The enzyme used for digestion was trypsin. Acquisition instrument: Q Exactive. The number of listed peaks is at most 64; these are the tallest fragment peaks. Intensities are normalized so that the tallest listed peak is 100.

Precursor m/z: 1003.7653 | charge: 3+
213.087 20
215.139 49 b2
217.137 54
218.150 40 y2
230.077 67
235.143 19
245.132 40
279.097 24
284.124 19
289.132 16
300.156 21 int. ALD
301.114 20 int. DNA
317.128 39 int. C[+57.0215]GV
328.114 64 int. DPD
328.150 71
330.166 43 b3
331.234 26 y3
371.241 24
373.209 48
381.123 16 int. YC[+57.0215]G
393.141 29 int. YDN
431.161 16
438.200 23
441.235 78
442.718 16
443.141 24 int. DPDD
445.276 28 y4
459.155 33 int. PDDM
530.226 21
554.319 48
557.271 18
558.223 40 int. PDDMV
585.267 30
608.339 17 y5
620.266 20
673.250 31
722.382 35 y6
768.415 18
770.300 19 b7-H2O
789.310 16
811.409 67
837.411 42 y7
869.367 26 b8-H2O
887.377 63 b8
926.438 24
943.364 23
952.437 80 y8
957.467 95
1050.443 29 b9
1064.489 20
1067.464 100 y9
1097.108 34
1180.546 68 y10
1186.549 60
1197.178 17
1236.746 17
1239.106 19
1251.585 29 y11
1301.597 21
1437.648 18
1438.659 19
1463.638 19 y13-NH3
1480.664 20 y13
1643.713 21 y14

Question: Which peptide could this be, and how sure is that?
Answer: TLDPDDMVYC[+57.0215]GVYDNALDN[+0.9840]DNYNLAK, 0.99

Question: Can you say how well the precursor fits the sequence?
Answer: Error +1.6 ppm vs. calculated m/z 1003.7637.

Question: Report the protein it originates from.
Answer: Glycogen debranching enzyme (agla, A0A8C4DB78), residues 1422 to 1447.

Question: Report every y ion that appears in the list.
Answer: y2, y3, y4, y5, y6, y7, y8, y9, y10, y11, y13 and y14.

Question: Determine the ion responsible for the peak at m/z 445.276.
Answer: The peak at m/z 445.276 is the ion y4, which here means the last 4 residues (NLAK), charge 1+.